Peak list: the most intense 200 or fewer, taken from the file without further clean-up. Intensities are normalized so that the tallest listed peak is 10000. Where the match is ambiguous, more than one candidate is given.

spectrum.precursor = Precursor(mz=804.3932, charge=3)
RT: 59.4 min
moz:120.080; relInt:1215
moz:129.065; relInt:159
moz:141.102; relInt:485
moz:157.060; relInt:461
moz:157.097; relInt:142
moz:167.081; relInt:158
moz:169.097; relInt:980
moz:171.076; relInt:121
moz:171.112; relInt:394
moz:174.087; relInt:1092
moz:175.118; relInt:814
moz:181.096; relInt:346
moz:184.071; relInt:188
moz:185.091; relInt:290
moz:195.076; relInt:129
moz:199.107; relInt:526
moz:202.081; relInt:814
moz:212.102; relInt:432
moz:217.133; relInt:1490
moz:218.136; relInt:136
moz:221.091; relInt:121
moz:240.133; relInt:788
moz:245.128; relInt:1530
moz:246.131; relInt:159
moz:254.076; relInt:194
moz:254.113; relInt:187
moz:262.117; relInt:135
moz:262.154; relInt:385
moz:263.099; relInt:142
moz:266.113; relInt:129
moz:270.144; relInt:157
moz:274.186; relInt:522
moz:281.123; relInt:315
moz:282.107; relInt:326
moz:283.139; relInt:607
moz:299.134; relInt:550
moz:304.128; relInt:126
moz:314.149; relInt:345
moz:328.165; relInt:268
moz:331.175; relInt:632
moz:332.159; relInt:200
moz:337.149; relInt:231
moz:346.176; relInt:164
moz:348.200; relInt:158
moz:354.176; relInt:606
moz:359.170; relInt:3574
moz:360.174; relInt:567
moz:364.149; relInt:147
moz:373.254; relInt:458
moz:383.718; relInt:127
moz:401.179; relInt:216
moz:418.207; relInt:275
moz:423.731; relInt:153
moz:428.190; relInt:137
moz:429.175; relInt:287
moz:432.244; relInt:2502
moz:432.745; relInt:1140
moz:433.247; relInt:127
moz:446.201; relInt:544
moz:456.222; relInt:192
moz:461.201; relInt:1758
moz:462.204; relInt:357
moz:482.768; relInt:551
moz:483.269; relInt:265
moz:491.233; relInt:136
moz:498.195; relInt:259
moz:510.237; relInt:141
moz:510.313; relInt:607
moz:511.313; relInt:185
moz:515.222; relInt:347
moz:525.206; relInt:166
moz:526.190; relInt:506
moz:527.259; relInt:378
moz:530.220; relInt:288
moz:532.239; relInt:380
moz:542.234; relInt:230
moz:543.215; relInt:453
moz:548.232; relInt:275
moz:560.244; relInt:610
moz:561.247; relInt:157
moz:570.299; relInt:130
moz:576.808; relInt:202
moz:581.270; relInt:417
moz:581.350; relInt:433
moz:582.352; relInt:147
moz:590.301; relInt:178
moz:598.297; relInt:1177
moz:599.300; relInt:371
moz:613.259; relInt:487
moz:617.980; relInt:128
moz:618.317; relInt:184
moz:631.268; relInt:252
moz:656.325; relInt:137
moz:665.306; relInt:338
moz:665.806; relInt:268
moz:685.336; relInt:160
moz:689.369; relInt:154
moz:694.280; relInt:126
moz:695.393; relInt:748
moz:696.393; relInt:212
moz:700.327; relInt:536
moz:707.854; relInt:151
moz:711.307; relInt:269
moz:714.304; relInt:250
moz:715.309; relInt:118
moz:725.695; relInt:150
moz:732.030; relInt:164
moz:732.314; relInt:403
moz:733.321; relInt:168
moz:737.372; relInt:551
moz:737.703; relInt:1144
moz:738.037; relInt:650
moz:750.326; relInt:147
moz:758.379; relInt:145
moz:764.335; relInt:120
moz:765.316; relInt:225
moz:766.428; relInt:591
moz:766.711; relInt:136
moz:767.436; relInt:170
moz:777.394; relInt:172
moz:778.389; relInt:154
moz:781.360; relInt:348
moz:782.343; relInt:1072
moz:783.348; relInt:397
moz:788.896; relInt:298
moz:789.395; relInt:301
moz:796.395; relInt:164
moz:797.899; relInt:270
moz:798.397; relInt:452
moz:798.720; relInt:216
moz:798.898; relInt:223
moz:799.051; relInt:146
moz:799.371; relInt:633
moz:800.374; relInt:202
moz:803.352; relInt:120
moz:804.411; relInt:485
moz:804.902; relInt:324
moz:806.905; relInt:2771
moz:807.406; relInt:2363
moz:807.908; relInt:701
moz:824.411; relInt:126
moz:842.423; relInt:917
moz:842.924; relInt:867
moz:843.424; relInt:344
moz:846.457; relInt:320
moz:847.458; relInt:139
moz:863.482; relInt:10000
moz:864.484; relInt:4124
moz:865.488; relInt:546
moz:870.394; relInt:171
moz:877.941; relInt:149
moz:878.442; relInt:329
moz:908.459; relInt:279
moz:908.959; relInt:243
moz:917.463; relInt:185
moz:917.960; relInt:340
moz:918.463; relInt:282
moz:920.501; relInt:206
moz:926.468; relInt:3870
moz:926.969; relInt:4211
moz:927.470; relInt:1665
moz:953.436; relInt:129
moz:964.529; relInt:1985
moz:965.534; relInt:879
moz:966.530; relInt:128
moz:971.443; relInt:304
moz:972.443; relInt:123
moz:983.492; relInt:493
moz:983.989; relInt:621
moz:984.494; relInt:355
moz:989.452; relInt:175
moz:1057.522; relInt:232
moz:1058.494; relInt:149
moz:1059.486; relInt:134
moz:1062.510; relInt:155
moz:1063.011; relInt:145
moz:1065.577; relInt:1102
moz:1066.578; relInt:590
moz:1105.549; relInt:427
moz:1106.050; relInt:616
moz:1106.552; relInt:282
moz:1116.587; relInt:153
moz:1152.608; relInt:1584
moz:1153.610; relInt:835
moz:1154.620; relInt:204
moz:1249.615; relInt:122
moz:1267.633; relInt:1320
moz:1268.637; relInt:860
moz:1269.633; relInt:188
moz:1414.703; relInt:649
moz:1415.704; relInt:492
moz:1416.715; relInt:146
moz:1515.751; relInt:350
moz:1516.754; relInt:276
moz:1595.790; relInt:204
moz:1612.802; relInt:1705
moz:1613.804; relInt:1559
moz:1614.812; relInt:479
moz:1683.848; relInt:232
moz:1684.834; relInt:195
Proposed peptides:
* NSPFNPAAPTFDSTTPANAHVVR | 99%
Modifications: none; Elemental formula: C106H159N31O34; Error: -3.6 ppm; Bonds covered: 21 of 22; Protein: Uncharacterized protein (NVIE_016740, A0A060HS03); Location: 118-140; Organism: Nitrososphaera viennensis; Observed mass: 2410.158 Da
Explained peaks: 175.118 y1, 274.186 y2, 373.254 y3, 510.313 y4, 581.350 y5, 695.393 y6, 348.200 y6^2, 766.428 y7, 383.718 y7^2, 863.482 y8, 432.244 y8^2, 964.529 y9, 482.768 y9^2, 1065.577 y10, 1152.608 y11, 576.808 y11^2, 1267.633 y12, 1414.703 y13, 707.854 y13^2, 1515.751 y14, 758.379 y14^2, 1612.802 y15, 806.905 y15^2, 1683.848 y16, 842.423 y16^2, 877.941 y17^2, 926.468 y18^2, 983.492 y19^2, 1105.549 y21^2, 737.372 y21^3, 202.081 b2, 299.134 b3, 446.201 b4, 560.244 b5, 799.371 b8, 846.457 y8-NH3, 423.731 y8-NH3^2, 1249.615 y12-H2O, 797.899 y15-H2O^2, 917.463 y18-H2O^2, 917.960 y18-NH3^2, 184.071 b2-H2O, 281.123 b3-H2O, 282.107 b3-NH3, 428.190 b4-H2O, 429.175 b4-NH3, 542.234 b5-H2O, 543.215 b5-NH3, 711.307 b7-NH3, 781.360 b8-H2O, 782.343 b8-NH3, 174.087 a2, 418.207 a4, 798.397 prec-H2O^3, 798.720 prec-NH3^3, 141.102 int PA-CO, 157.097 int SP-CO, 167.081 int SP-H2O, 169.097 int PA, 171.112 int PT-CO, 181.096 int PT-H2O, 185.091 int SP, 199.107 int PT, 212.102 int NP, 217.133 int PF-CO, 240.133 int PAA, 245.128 int PF, 262.117 int FN, 263.099 int FD, 270.144 int APT, 283.139 int NPA, 314.149 int SPF-H2O, 328.165 int PTF-H2O, 332.159 int SPF, 346.176 int PTF, 354.176 int NPAA, 359.170 int PFN, 364.149 int TFD, 456.222 int PFNP, 461.201 int PTFD, 491.233 int PANAH, 527.259 int PFNPA, 548.232 int PTFDS, 590.301 int PANAHV, 598.297 int PFNPAA, 120.080 imm F, 218.136 int PF-CO+i, 246.131 int PF+i, 360.174 int PFN+i, 432.745 y8^2+i, 433.247 y8^2+2i, 462.204 int PTFD+i, 483.269 y9^2+i, 511.313 y4+i, 561.247 b5+i, 582.352 y5+i, 599.300 int PFNPAA+i, 696.393 y6+i, 737.703 y21^3+i, 738.037 y21^3+2i, 767.436 y7+i, 783.348 b8-NH3+i, 799.051 prec-NH3^3+i, 800.374 b8+i, 807.406 y15^2+i, 807.908 y15^2+2i, 842.924 y16^2+i, 843.424 y16^2+2i, 847.458 y8-NH3+i, 864.484 y8+i, 865.488 y8+2i, 918.463 y18-NH3^2+i, 926.969 y18^2+i, 927.470 y18^2+2i, 965.534 y9+i, 966.530 y9+2i, 983.989 y19^2+i, 984.494 y19^2+2i, 1066.578 y10+i, 1106.050 y21^2+i, 1106.552 y21^2+2i, 1153.610 y11+i, 1154.620 y11+2i, 1268.637 y12+i, 1269.633 y12+2i, 1415.704 y13+i, 1416.715 y13+2i, 1516.754 y14+i, 1613.804 y15+i, 1614.812 y15+2i

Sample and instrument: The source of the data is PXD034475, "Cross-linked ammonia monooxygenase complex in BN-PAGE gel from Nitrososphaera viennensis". The specimen is from Nitrososphaera viennensis EN76. The sample: strain: EN76; material: membrane protein complex (ammonia monooxygenase band); treatment: DSSO cross-linking; medium: freshwater medium with ammonium chloride and pyruvate, continuous culture; extract: DDM membrane extract, BN-PAGE band 7. Peptides were produced with trypsin as the protease. Fragmentation: HCD; instrument: Q Exactive HF.